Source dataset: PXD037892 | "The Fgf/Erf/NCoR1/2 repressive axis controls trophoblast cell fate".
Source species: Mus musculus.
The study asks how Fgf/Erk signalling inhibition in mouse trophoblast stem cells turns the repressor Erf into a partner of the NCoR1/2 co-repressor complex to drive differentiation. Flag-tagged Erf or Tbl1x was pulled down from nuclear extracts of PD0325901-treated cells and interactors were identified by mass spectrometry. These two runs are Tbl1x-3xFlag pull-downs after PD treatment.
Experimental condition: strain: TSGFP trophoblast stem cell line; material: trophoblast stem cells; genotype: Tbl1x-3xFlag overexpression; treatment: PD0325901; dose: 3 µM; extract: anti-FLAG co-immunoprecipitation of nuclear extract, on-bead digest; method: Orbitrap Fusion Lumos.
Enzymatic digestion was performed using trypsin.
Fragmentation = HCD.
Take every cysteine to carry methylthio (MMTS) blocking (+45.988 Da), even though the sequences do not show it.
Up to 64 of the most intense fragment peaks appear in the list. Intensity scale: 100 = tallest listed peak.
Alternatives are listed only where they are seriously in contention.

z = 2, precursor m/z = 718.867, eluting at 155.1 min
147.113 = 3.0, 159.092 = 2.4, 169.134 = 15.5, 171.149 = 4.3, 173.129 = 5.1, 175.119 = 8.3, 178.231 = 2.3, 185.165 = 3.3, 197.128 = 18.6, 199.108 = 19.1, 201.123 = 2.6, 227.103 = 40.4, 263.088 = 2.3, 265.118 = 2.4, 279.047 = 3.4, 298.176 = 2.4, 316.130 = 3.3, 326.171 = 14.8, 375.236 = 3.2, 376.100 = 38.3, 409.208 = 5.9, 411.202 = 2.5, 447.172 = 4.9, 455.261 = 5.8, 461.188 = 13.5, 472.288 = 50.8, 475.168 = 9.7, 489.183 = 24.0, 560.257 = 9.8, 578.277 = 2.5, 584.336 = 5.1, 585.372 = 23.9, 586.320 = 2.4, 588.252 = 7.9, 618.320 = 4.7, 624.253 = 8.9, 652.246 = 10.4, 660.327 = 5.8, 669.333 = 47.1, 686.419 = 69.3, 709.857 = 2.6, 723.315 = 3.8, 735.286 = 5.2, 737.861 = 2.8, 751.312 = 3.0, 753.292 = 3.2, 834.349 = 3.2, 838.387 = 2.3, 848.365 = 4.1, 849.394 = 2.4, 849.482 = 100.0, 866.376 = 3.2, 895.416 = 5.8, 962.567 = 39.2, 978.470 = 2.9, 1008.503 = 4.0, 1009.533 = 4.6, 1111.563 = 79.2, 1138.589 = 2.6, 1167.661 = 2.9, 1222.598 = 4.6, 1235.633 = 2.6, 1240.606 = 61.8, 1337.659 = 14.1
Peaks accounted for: 175.119 y1 +R, 375.236 y3 +SL, 472.288 y4 +P, 585.372 y5 +L, 686.419 y6 +T, 849.482 y7 +Y, 962.567 y8 +L, 1111.563 y9 +C, 1240.606 y10 +E, 1337.659 y11 +P, 669.333 y11++, 197.128 b2 +VP, 326.171 b3 +E, 475.168 b4 +C, 588.252 b5 +L, 751.312 b6 +Y, 455.261 y4-NH3, 1222.598 y10-H2O, 660.327 y11-H2O++, 834.349 b7-H2O, 169.134 a2, 298.176 a3, 447.172 a4, 560.257 a5, 723.315 a6, 709.857 parent-H2O++, 173.129 SL-CO internal, 199.108 PE-CO internal, 201.123 SL internal, 227.103 PE internal, 263.088 CL internal, 265.118 YT internal, 279.047 EC internal, 376.100 PEC internal, 489.183 PECL internal, 652.246 PECLY internal, 753.292 PECLYT internal
Assignment: VPECLYTLPSLR
Certainty: very high, 99%
Other contenders: none
PTMs: only the fixed ones; Molecular formula: C64H105N15O18S2; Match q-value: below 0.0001; Taxon: Mus musculus; Measured neutral mass: 1435.719 Da; Stretches of unproven order: S10-L11